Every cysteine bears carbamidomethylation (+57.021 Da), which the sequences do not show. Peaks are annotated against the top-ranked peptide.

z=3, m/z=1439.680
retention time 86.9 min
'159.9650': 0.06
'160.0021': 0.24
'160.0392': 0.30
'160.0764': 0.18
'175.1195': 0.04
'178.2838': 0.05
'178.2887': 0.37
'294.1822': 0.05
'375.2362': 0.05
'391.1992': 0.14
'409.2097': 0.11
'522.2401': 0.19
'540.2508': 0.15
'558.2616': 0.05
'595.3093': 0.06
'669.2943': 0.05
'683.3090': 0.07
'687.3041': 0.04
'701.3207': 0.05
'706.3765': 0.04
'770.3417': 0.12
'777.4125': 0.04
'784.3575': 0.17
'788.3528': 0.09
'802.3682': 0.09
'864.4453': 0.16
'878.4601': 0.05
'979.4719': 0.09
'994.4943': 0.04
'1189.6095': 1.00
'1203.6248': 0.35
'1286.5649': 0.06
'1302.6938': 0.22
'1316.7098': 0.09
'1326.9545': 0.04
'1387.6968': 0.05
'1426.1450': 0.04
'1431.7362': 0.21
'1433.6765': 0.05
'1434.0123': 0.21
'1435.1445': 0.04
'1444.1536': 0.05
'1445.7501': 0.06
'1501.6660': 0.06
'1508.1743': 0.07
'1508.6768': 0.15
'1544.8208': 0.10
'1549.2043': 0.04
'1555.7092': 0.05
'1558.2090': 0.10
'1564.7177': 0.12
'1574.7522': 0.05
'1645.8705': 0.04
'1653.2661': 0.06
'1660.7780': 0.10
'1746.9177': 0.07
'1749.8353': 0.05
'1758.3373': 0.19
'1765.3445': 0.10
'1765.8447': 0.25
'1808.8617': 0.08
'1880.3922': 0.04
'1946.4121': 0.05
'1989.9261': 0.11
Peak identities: -
Match: unknown
Measured neutral mass: 4316.018 Da

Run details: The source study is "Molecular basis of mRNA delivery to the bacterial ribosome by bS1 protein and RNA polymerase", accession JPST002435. Sample organism: Escherichia coli. Experimental condition: fraction: peptide SEC fraction 5. The digest was prepared with trypsin. The mass spectrometer used was Orbitrap Fusion Lumos, with HCD as the fragmentation method.